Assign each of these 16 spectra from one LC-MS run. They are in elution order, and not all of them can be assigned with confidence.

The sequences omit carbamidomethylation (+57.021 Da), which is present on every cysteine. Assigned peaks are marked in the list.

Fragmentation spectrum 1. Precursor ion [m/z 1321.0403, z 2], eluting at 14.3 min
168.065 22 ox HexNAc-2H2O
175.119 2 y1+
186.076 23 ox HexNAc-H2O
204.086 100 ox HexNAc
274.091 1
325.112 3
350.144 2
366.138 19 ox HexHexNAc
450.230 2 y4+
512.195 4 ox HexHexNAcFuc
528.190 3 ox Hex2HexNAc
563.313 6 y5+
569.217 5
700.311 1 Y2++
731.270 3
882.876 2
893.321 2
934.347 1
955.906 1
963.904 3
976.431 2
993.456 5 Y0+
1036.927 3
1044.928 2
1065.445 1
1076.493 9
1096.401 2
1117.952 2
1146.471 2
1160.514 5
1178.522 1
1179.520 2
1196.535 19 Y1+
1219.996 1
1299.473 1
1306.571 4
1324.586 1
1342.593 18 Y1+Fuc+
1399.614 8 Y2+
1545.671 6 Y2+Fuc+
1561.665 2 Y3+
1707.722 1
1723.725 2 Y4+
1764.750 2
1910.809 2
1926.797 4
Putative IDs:
1. N(HexNAc5Hex3Fuc1)NSDISSTR [90%]
PTMs: an N-glycan of composition HexNAc5Hex3Fuc1 on N1
Precursor error: +0.2 ppm
Bonds covered: 3 of 8
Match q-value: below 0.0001

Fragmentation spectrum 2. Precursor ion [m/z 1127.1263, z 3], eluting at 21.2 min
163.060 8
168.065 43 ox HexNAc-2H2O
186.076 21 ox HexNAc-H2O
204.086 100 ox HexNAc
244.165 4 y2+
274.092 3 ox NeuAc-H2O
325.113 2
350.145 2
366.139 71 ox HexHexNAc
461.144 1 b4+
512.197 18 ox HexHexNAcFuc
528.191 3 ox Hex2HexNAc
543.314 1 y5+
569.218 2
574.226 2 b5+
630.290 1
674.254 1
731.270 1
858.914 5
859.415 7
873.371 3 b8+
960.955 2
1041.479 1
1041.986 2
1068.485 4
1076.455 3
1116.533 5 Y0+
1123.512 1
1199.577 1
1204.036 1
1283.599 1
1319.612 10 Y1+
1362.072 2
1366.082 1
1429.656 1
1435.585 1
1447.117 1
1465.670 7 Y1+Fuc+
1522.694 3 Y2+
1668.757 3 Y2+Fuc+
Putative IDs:
1. NECGILADPK plus an N-glycan near 2263 Da; its composition is open [90%]

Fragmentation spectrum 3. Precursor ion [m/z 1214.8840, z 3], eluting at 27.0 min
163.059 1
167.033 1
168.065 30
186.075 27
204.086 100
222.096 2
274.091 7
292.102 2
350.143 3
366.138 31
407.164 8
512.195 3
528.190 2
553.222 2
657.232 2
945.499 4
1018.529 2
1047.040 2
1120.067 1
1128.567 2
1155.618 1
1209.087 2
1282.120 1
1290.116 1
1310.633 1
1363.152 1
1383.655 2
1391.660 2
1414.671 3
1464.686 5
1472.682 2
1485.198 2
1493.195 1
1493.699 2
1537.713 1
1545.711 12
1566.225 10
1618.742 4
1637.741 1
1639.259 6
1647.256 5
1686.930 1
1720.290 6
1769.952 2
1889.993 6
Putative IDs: no confident match

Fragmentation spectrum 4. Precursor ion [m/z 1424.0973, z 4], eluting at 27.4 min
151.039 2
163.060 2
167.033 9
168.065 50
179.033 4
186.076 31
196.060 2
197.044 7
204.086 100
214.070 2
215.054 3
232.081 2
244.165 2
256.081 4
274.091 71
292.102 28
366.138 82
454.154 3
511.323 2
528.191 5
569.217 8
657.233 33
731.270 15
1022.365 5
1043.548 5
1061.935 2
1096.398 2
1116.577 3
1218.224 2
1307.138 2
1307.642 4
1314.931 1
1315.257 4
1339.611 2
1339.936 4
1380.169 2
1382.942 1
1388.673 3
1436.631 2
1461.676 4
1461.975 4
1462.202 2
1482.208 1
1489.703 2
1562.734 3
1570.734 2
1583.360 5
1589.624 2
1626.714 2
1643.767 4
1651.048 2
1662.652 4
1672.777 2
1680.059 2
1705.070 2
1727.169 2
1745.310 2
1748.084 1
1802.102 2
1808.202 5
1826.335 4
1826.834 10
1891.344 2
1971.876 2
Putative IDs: no confident match

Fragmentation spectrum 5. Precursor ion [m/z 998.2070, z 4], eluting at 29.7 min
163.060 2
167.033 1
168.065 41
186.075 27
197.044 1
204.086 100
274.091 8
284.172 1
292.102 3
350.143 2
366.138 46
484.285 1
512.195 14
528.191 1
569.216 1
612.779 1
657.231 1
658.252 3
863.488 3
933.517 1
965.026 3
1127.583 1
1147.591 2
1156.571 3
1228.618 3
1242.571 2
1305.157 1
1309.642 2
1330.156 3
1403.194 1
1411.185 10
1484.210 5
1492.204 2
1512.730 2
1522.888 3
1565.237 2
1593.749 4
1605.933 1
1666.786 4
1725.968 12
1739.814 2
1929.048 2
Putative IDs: no confident match

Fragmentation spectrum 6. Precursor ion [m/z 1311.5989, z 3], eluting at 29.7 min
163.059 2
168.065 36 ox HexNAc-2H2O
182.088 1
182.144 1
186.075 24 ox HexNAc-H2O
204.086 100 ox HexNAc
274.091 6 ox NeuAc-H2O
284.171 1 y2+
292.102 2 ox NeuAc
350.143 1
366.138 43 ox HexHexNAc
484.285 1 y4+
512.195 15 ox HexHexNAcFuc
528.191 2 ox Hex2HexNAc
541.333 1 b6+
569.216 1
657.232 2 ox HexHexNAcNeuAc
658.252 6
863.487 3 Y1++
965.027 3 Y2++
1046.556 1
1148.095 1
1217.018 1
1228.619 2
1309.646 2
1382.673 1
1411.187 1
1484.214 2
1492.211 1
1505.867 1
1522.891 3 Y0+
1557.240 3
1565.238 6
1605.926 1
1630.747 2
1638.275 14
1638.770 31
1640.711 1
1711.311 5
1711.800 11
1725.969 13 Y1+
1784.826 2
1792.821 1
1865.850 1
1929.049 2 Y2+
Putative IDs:
1. VVTVAALGTNISIHK with an N-glycan of about 2409 Da, composition not settled, taking the precursor as the M+1 isotope peak [90%]

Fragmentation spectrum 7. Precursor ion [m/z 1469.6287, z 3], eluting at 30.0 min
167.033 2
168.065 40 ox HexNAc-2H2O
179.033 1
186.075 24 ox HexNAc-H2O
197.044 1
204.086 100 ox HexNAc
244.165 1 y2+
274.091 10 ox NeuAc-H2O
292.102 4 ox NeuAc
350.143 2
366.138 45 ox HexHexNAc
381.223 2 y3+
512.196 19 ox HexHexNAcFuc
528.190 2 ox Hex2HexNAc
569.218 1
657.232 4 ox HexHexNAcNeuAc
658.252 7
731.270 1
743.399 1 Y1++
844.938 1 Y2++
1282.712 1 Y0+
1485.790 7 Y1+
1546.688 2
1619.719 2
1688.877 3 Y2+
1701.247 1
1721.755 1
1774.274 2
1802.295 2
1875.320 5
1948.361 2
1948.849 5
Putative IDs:
1. AEFN(HexNAc7Hex6Fuc1NeuAc2)ITLIHPK as its M+2 isotope [90%]
PTMs: an N-glycan of composition HexNAc7Hex6Fuc1NeuAc2 on N4
Bonds covered: 2 of 10
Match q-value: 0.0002

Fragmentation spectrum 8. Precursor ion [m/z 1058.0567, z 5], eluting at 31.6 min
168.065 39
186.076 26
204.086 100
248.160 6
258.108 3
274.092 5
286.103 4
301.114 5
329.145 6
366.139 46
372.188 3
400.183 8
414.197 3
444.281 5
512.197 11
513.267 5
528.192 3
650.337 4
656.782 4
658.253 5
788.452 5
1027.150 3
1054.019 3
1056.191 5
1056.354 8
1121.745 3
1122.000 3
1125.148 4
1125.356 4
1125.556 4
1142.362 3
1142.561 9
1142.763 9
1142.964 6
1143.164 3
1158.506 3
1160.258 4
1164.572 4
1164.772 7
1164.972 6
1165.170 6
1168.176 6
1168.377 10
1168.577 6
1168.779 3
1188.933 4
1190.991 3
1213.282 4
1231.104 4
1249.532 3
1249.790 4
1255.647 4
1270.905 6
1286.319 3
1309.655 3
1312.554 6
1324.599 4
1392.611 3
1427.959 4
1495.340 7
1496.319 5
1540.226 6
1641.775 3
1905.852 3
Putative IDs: no confident match

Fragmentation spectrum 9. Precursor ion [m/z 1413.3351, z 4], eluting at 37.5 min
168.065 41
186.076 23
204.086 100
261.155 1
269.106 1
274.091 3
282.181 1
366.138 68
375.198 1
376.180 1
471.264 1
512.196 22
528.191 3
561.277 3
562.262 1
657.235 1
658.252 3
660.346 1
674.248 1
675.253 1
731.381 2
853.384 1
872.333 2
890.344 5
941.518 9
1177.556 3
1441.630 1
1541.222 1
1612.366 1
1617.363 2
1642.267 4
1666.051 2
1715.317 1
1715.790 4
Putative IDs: no peptide assigned

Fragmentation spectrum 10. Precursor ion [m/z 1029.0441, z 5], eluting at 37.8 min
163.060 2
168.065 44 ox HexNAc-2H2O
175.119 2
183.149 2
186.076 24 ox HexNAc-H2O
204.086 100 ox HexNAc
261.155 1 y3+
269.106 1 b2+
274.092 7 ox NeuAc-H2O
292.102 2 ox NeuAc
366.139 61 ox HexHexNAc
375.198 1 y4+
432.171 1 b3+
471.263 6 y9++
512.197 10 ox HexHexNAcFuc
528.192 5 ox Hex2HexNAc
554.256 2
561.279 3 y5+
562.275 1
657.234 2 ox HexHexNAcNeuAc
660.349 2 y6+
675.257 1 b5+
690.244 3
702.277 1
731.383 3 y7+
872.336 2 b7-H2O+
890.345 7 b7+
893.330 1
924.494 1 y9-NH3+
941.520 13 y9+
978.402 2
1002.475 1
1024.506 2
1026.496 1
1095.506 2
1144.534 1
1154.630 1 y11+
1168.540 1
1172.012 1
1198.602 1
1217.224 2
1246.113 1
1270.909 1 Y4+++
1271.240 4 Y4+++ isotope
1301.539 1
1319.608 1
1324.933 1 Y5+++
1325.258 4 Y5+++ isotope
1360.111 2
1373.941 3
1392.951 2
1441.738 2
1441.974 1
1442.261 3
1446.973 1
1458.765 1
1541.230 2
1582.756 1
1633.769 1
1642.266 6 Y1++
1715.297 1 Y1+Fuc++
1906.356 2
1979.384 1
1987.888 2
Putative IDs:
1. MHYDQSQPPYYN(HexNAc4Hex5Fuc1NeuAc1)VTAMNVPIAVWNGGK as its M+1 isotope [90%]
PTMs: an N-glycan of composition HexNAc4Hex5Fuc1NeuAc1 on N12
Bonds covered: 11 of 26
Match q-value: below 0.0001

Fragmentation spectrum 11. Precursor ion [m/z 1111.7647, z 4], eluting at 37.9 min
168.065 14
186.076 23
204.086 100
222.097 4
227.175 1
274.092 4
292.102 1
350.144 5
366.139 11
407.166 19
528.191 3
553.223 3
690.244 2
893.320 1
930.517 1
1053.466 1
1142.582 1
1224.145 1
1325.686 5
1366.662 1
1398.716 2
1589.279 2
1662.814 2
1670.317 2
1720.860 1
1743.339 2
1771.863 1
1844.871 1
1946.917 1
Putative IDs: no peptide assigned

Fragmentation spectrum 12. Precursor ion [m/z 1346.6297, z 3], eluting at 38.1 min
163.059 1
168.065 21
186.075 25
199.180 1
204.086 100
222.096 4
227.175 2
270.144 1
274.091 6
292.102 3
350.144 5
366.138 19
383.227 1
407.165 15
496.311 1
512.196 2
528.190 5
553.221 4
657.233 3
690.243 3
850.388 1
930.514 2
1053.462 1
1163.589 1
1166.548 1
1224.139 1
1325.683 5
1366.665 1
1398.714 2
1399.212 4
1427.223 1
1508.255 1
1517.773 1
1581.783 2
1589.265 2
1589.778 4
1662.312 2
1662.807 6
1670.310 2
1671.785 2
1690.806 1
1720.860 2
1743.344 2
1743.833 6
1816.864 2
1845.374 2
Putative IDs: no reliable match

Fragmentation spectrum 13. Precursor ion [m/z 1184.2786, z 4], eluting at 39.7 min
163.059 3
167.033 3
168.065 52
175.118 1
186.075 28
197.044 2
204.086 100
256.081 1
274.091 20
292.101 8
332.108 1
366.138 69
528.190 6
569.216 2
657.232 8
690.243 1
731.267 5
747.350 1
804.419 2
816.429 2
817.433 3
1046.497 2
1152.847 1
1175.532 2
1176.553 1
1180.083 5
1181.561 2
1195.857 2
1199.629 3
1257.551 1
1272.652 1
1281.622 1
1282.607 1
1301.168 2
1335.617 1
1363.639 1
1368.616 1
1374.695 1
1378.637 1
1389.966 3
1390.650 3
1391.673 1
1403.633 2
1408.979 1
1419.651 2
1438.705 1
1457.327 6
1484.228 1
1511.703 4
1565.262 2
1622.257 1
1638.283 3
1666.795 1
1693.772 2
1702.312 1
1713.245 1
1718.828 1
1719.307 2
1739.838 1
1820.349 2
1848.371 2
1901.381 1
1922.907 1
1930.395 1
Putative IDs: none found

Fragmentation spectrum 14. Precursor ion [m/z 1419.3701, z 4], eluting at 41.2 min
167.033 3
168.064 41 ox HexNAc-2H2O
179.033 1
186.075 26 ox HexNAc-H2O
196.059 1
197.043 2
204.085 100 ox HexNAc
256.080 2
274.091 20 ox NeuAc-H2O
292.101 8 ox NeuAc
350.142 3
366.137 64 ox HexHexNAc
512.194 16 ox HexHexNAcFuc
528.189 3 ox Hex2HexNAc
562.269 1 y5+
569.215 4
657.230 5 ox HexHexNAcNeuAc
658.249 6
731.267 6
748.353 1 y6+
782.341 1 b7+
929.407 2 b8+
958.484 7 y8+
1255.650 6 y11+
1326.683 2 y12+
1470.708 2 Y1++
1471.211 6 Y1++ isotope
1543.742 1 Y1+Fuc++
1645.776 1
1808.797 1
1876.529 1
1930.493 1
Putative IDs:
1. NPNNDQVFPNGTLAPSIPIWGGSWR plus an N-glycan near 2936 Da; its composition is open, taking the precursor as the M+1 isotope peak [90%]

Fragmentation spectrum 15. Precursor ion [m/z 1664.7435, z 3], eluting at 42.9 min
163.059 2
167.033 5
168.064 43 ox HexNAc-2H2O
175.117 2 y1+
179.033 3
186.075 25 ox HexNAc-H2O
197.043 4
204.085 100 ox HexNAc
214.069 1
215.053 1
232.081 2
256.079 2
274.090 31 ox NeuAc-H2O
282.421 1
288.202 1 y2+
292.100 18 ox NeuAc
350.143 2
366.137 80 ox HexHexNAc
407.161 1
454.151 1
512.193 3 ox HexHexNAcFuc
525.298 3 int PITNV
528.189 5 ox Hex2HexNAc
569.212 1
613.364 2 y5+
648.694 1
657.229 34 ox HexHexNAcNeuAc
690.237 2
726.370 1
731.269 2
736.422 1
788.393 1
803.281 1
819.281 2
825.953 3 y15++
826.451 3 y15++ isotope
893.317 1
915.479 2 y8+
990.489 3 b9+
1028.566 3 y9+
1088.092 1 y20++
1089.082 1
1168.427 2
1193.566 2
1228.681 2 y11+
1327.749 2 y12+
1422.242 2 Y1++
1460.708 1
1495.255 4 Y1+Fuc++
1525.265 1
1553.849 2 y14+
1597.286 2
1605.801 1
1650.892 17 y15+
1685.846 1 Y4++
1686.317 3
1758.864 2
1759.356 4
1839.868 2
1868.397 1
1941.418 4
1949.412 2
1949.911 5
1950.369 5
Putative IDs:
1. SN(HexNAc4Hex5Fuc1NeuAc2)YTPITNVPPEVTVLTNSPVELR as its M+1 isotope [90%]
PTMs: an N-glycan of composition HexNAc4Hex5Fuc1NeuAc2 on N2
Bonds covered: 10 of 23
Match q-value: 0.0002

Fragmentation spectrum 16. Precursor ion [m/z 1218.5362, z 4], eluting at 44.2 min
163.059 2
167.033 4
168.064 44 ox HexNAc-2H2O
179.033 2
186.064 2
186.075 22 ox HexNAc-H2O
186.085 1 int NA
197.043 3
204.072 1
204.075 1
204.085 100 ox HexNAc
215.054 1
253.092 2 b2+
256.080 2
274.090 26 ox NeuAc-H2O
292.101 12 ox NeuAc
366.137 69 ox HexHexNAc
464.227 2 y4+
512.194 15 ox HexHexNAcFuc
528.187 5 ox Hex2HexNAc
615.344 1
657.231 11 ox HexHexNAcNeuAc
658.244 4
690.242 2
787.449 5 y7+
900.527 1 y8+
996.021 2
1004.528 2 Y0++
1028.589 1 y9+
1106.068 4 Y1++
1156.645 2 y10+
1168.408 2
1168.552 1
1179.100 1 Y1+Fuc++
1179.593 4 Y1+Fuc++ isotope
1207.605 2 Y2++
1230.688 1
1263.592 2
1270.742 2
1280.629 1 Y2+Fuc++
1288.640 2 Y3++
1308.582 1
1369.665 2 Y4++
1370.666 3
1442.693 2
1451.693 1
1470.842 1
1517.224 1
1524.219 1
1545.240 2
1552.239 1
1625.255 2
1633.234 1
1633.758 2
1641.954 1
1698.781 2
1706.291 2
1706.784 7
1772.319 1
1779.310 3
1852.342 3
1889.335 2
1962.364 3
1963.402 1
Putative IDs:
1. DHNATSILQQLPLLSAMR plus an N-glycan near 2862 Da; its composition is open, taking the precursor as the M+1 isotope peak [90%]

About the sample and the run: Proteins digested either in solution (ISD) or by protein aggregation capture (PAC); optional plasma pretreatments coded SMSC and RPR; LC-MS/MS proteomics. Protease for the digest: trypsin. Fragmentation used: HCD.